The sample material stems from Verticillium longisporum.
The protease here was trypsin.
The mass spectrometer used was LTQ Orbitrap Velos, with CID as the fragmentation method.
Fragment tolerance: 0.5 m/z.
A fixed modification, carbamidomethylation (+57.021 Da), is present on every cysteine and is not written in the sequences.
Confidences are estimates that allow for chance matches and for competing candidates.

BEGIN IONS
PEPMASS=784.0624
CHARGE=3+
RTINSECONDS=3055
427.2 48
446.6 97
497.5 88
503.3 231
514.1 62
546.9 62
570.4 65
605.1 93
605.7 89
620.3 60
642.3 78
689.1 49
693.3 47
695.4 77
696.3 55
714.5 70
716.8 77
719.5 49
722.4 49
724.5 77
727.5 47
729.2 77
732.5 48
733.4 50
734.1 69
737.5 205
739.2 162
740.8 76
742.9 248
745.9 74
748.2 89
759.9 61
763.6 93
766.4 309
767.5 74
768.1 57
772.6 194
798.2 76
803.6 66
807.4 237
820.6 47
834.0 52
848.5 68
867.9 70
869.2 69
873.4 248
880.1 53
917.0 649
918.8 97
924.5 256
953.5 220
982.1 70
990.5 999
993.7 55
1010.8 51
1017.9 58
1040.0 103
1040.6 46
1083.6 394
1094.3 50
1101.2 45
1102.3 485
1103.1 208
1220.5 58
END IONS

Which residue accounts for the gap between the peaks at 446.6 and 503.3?
Gap of 56.7 observed, consistent with residue mass 57.0 for glycine (G).

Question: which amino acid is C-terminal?
That is lysine (K).

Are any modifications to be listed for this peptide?
Nope.

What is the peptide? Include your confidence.
- SLAVFSPDGHVFQVEYAGEAVK (99%)

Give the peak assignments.
| m/z | ion |
|---|---|
| 446.6 | y4 |
| 503.3 | y5 |
| 737.5 | y7 |
| 739.2 | y13 2+ |
| 873.4 | y16 2+ |
| 917.0 | y17 2+ |
| 990.5 | y18 2+ |
| 1040.0 | y19 2+ |
| 742.9 | b14 2+ |
| 807.4 | b15 2+ |
| 924.5 | b17 2+ |
| 953.5 | b18 2+ |
| 1102.3 | b21 2+ |
| 719.5 | y7-H2O |
| 848.5 | y8-H2O |
| 993.7 | b10-H2O |

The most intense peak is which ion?
The ion observed at m/z 990.5 is y18 2+. It represents the last 18 residues (FSPDGHVFQVEYAGEAVK), charge 2+.

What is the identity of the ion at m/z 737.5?
m/z 737.5 is labelled y7, which refers to the last 7 residues (YAGEAVK), charge 1+.

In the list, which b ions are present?
b14, b15, b17, b18 and b21.

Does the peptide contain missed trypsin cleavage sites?
There are none.